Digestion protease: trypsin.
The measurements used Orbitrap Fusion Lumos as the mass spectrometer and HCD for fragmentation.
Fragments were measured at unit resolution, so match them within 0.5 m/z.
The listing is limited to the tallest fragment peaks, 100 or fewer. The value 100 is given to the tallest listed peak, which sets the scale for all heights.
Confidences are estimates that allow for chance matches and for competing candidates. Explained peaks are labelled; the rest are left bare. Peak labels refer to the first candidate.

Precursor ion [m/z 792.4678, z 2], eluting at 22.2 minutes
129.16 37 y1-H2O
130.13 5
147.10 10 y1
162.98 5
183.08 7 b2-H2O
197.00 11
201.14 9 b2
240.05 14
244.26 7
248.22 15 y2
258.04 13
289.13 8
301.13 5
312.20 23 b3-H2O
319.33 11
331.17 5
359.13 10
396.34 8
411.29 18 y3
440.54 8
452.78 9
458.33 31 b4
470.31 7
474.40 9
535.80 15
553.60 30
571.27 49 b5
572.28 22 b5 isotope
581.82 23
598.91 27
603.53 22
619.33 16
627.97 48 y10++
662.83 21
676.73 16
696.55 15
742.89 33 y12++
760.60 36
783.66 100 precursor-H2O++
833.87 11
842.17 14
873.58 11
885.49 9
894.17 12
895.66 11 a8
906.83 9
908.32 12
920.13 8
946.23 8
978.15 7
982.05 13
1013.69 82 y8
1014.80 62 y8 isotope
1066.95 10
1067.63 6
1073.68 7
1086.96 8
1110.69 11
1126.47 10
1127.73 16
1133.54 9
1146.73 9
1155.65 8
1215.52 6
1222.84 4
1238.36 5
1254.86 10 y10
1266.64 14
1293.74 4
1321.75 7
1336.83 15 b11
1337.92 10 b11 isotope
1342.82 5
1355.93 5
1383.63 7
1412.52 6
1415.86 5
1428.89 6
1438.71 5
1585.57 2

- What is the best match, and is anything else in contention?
  VTEKIPVRHLYTK (0.99)

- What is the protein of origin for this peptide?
  Heterogeneous nuclear ribonucleoprotein U (Hnrnpu, Q8VEK3), residues 316 to 328.

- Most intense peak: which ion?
  m/z 783.66 is assigned as precursor-H2O++, that is, the whole peptide after loss of water.

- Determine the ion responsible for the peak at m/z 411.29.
  m/z 411.29 is y3: the last 3 residues (YTK), charge 1+.